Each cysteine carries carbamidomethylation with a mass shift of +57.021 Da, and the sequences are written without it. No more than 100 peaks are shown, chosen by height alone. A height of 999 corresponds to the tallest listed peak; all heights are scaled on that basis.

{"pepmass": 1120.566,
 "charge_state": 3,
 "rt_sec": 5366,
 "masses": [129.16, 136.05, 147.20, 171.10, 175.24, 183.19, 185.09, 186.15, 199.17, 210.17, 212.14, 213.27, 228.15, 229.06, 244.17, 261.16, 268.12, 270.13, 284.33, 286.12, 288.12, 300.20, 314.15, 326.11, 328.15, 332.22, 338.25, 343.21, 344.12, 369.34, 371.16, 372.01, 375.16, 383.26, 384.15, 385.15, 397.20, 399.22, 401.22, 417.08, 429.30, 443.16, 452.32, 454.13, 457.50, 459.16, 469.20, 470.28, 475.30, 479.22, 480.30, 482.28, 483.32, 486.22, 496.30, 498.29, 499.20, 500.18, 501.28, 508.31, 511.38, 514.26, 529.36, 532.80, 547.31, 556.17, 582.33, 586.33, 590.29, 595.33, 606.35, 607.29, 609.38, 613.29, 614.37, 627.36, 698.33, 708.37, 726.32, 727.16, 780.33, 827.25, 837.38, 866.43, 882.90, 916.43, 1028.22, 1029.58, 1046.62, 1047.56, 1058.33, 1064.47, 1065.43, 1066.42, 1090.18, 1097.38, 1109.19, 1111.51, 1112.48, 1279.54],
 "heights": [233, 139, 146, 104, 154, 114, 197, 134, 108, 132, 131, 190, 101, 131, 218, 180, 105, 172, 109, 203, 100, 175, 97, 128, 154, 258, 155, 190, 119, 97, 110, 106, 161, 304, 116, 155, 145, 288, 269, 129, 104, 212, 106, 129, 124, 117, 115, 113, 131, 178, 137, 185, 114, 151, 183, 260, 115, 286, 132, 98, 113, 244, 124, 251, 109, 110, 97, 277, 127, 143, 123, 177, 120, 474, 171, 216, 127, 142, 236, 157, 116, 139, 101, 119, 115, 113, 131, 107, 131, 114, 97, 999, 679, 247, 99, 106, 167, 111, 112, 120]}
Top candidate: VLDDLGIPNYAGPLNSNTVQDVPTSTAQFANK
Confidence: very likely
Competing matches: none close
Modifications: none
Share of listed intensity explained: 30%
Backbone bonds with an ion: 11 of 31
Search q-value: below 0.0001
Precursor neutral mass: 3358.676 Da
Residues whose order the peaks leave open: V1-D3, L5-G6, P8-V22, P23-T24, S25-A27
Annotated peaks:
1064.47	y10
1065.43	y10 iso1
613.29	b6
332.22	y3
726.32	b7
443.16	b4
185.09	a2
261.16	y2
479.22	y4
607.29	y5
300.20	a3
614.37	b6 iso1
328.15	b3
147.20	y1
595.33	b6-H2O
708.37	b7-H2O
136.05	Imm-Y
590.29	y5-NH3
866.43	y8
314.15	y3-H2O

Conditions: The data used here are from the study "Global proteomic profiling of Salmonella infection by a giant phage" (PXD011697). The biological material was derived from Salmonella phage SPN3US. Sample conditions: material: cells; medium: M9CA medium with glucose. Digestion enzyme: trypsin. The experiment used Orbitrap Fusion Lumos as its mass spectrometer. Fragments were measured at unit resolution, so match them within 0.5 m/z.